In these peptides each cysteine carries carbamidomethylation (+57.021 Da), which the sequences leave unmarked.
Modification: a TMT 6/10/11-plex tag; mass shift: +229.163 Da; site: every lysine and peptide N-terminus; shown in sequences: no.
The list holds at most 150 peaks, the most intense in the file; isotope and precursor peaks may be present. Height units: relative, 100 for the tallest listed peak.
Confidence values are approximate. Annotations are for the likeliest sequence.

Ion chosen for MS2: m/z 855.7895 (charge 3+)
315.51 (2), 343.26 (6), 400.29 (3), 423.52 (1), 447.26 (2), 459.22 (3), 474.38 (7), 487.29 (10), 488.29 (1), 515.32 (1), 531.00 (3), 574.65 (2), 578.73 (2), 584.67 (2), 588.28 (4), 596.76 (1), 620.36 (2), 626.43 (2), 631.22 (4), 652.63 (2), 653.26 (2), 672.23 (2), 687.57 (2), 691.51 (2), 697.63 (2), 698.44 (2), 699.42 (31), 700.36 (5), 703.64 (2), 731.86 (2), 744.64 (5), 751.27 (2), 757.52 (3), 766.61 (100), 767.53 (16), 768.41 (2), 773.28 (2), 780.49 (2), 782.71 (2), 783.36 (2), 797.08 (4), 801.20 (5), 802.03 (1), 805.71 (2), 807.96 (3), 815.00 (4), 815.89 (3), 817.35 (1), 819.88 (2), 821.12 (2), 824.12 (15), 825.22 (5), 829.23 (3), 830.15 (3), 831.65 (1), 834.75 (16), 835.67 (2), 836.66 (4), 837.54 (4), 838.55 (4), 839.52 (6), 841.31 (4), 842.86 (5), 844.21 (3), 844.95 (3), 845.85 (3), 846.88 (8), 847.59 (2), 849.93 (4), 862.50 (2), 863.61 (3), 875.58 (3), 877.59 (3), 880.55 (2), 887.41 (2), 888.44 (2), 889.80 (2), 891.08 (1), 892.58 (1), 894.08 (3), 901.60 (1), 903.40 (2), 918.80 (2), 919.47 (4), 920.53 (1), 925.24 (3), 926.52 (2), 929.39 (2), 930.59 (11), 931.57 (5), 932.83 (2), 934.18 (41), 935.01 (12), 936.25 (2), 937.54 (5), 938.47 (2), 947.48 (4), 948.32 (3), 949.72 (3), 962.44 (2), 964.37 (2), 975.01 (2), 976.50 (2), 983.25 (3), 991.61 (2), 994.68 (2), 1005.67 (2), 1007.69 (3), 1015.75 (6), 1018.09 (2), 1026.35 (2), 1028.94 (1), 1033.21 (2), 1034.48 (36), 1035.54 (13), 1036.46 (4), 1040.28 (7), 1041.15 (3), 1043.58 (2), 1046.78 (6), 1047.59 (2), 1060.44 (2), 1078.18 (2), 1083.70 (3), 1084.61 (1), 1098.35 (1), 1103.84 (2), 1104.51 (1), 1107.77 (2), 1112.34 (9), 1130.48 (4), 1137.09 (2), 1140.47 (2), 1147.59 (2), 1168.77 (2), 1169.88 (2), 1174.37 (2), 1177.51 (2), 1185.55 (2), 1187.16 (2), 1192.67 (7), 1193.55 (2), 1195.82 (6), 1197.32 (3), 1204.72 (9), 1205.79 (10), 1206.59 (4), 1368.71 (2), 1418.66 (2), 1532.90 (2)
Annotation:
343.26: b1
400.29: b2
487.29: b3
488.29: b3 isotope
699.42: b5
700.36: b5 isotope
766.61: y14²⁺
824.12: y15²⁺
919.47: b7
920.53: b7 isotope
930.59: y8-NH3
931.57: y8-NH3 isotope
934.18: y17²⁺
947.48: y8
948.32: y8 isotope
1034.48: b8
1035.54: b8 isotope
1043.58: y9-NH3
1083.70: y20²⁺
1112.34: y21²⁺
1147.59: y10
1192.67: b10
1193.55: b10 isotope
Match: LGSPDYGN[Deamidated]SALLSLPGYRPTTR 0.98
Chemical formula: C111[13C]4H182N29[15N]O36
Organism: Homo sapiens

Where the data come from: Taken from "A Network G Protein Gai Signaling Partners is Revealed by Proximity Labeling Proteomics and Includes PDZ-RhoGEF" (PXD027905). Sample organism: Homo sapiens. Reduction with DTT, chloroacetamide alkylation, trypsin digestion, C18 desalting, TMT10plex labeling, pooled, high-pH reversed-phase fractionation into 8 fractions; nano-LC C18 50 cm, Orbitrap Fusion, multinotch SPS-MS3 quantitation. Protease for the digest: trypsin. For these measurements the instrument was Orbitrap Fusion and fragmentation was done by CID. MS2 resolution: low (0.5 m/z tolerance).